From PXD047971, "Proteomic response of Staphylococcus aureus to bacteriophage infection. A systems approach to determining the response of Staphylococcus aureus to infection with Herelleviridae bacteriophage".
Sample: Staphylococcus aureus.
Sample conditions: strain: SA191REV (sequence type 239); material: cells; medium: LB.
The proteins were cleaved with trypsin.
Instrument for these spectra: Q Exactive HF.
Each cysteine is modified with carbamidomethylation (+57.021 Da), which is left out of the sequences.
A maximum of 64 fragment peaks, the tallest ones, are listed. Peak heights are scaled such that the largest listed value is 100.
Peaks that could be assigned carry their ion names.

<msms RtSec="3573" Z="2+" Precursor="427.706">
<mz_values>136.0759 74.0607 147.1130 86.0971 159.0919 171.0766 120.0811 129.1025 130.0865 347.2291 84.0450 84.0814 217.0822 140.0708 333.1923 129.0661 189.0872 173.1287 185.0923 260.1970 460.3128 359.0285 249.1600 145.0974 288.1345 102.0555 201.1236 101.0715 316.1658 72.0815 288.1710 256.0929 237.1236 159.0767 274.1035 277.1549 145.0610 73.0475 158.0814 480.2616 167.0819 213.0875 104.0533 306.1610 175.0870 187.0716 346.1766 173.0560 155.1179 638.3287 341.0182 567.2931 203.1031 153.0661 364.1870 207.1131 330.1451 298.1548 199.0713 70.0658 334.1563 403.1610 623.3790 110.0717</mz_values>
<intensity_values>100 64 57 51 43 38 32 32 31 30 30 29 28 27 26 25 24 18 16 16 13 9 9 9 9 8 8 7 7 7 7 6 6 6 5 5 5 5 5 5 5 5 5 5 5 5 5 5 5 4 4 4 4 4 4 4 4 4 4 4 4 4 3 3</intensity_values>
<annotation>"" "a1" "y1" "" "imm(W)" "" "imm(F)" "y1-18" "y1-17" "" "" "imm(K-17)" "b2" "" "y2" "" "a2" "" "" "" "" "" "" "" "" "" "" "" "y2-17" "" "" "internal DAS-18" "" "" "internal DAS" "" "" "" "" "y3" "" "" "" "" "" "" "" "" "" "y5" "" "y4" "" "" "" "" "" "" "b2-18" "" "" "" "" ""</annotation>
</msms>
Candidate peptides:
1. TDASFWK, probability 0.99
Modifications: none | Intensity explained: 42% | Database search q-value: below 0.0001 | Precursor neutral mass: 853.397 Da